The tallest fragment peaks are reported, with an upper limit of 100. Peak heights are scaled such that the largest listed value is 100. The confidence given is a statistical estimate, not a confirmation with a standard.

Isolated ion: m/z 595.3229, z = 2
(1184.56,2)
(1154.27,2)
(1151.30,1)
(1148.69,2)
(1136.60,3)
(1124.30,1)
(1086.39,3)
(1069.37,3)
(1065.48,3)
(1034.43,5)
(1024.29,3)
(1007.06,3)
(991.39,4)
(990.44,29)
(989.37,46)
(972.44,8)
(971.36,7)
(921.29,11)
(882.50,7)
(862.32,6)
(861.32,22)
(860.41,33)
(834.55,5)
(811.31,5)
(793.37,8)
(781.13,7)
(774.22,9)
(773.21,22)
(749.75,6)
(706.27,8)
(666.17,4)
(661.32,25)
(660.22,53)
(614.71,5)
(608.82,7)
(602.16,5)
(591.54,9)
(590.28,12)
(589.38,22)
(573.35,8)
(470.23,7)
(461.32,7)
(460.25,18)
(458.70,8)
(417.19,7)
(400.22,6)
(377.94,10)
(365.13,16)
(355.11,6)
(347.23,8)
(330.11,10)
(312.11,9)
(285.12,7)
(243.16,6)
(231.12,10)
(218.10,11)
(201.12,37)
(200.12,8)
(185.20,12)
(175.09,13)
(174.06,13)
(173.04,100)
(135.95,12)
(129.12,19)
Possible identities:
#1 SIESLAEITAR	99%
Chemical formula: C50H88N14O19
Mass error: -3.2 ppm
Cleavages seen: 8 of 10
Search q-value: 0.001
Organism: Xenopus laevis
Ion assignments:
a2 173.04
y1 175.09
b2 201.12
b3-H2O 312.11
b3 330.11
y3 347.23
b4 417.19
y4 460.25
y4 M+1 461.32
a6 573.35
y5 589.38
y6 660.22
y6 M+1 661.32
y8 860.41
y8 M+1 861.32
y9-NH3 972.44
y9 989.37
y9 M+1 990.44

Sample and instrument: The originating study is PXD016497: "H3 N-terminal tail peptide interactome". Species of origin: Xenopus laevis. The study asks why the histone variant H3.3, and in particular its serine 31, is required for Xenopus gastrulation. Biotinylated H3.3 N-terminal tail peptides (wild type, S31A, phospho-mimic S31D) were used as baits in pull-downs from interphase or mitotic Xenopus egg extracts to identify proteins attracted or repelled by the S31 change. Sample conditions: material: egg extract; extract: biotinylated H3.3 N-terminal tail peptide pull-down, streptavidin beads. Digestion: trypsin. Acquisition: HCD on Orbitrap Fusion. Fragment m/z values are accurate only to about 0.5.